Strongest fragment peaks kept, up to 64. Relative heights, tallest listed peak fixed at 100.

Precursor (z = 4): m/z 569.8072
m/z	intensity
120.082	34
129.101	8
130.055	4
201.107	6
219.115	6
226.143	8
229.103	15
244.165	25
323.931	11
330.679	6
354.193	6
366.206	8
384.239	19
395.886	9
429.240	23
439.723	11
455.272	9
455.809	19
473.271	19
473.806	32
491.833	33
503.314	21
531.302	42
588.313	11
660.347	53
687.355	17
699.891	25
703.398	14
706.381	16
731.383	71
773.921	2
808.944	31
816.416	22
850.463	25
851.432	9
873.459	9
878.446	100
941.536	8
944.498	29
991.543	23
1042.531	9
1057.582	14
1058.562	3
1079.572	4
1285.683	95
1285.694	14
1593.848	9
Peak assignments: 244.165 y2 +PK; 473.271 y4 +TQ; 687.355 y6 +VD; 816.416 y7 +E; 944.498 y8 +K; 1057.582 y9 +L; 1285.683 y11 +PM; 429.240 y11^3+; 699.891 y12^2+ +L; 808.944 y14^2+ +AF; 873.459 y15^2+ +E; 384.239 b3 +RLN; 531.302 b4 +F; 660.347 b5 +E; 330.679 b5^2+; 731.383 b6 +A; 878.446 b7 +F; 439.723 b7^2+; 991.543 b8 +L; 129.101 y1-H2O; 120.082 immonium F
Sequence: RLNFEAFLPMLKEVDTQPK 99%
Modifications: none
Chemical formula: C104H166N26O29S
Precursor error: -1.7 ppm
Backbone bonds with an ion: 12 of 18
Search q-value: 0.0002

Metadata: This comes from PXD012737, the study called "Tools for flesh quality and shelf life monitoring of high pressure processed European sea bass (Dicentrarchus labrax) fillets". The biological source of the sample is Dicentrarchus labrax. The sample: run type: pooled QC. The sample was digested using trypsin. The measurements were made on TripleTOF 5600.